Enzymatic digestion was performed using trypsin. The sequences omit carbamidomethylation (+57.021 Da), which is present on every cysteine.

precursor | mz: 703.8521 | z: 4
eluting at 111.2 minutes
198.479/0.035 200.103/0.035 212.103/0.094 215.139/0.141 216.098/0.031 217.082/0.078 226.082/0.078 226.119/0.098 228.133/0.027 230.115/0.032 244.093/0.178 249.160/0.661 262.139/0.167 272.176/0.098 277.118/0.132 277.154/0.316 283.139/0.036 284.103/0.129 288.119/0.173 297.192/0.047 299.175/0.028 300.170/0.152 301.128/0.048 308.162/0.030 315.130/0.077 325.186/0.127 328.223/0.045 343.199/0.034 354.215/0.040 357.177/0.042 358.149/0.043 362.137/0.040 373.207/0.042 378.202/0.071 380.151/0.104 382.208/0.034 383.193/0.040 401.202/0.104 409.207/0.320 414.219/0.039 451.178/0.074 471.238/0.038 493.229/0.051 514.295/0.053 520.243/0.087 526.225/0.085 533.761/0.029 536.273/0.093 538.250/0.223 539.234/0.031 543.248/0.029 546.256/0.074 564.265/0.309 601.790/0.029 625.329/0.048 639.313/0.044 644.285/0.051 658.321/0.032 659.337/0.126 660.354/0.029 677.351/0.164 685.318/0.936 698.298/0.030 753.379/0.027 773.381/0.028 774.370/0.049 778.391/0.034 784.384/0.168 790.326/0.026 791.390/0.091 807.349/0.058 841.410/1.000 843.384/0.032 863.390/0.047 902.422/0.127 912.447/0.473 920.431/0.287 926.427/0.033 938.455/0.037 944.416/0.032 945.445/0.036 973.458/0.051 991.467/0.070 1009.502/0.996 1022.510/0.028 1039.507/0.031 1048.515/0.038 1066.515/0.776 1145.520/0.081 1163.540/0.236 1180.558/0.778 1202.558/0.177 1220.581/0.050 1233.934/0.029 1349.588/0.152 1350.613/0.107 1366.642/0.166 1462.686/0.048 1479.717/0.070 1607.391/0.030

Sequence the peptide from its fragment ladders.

The neutral mass is 2811.379 Da for the 4+ precursor at m/z 703.8521.

We read the y series from the C-terminus, starting from water plus a proton (19.018):
y2 262.139: +243.121 = possibly D + K, or R + S
y3 409.207: +147.068 = F
y4 538.250: +129.043 = E
y5 685.318: +147.068 = F
y6 784.384: +99.066 = V
y7 841.410: +57.026 = G
y8 912.447: +71.037 = A
y9 1009.502: +97.055 = P
y10 1066.515: +57.013 = G
y11 1180.558: +114.043 = N
y12 1366.642: +186.084 = W
y13 1479.717: +113.075 = L/I
From the final y ion to the full peptide (MH+): 1332.67 = a gap (residues unknown)

The b series is read from the N-terminus and starts from a proton (1.007):
b2 277.154: +276.147 = possibly L/I + Y
b3 378.202: +101.048 = T
b4 493.229: +115.027 = D
b5 564.265: +71.036 = A
b6 677.351: +113.086 = L/I
b7 791.390: +114.039 = N
b8 920.431: +129.041 = E
b9 991.467: +71.036 = A
b11 1220.581: +229.114 = possibly Q + T

b 1220.581 plus y 1479.717 differs from the neutral mass plus two protons by 113.10 = L/I

Together the steps give {276.147}TDALNEA{229.114}LLWNGPAGVFEF{243.121}, with each open stretch written as its mass. Each L may be isoleucine.

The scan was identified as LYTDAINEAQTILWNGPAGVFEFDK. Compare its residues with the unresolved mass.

- LY: calculated 276.147, observed 276.147
- QT: calculated 229.106, observed 229.114
- DK: calculated 243.122, observed 243.121
The peptide's calculated mass is 2811.376 Da.

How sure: 99%
Ion assignments: {"262.139": "y2", "409.207": "y3", "538.250": "y4", "685.318": "y5", "784.384": "y6", "841.410": "y7", "912.447": "y8", "1009.502": "y9", "1066.515": "y10", "533.761": "y10(2+)", "1180.558": "y11", "1366.642": "y12", "1479.717": "y13", "277.154": "b2", "378.202": "b3", "493.229": "b4", "564.265": "b5", "677.351": "b6", "791.390": "b7", "920.431": "b8", "991.467": "b9", "1220.581": "b11", "520.243": "y4-H2O", "1048.515": "y10-H2O", "1163.540": "y11-NH3", "1462.686": "y13-NH3", "938.455": "y17-NH3(2+)", "546.256": "b5-H2O", "659.337": "b6-H2O", "773.381": "b7-H2O", "774.370": "b7-NH3", "902.422": "b8-H2O", "973.458": "b9-H2O", "1202.558": "b11-H2O", "249.160": "a2", "536.273": "a5", "200.103": "int AQ", "212.103": "int QT-H2O", "215.139": "int TI", "216.098": "int NE-CO", "217.082": "int TD", "226.082": "int NE-H2O", "226.119": "int GPA", "228.133": "int IN", "230.115": "int QT", "244.093": "int NE", "272.176": "int LW-CO", "277.118": "int FE", "283.139": "int GPAG", "288.119": "int TDA", "300.170": "int LW", "301.128": "int WN", "315.130": "int NEA", "325.186": "int PAGV", "328.223": "int TIL", "343.199": "int QTI", "357.177": "int INE", "358.149": "int WNG", "401.202": "int TDAI", "451.178": "int YTDA", "471.238": "int LWNG"}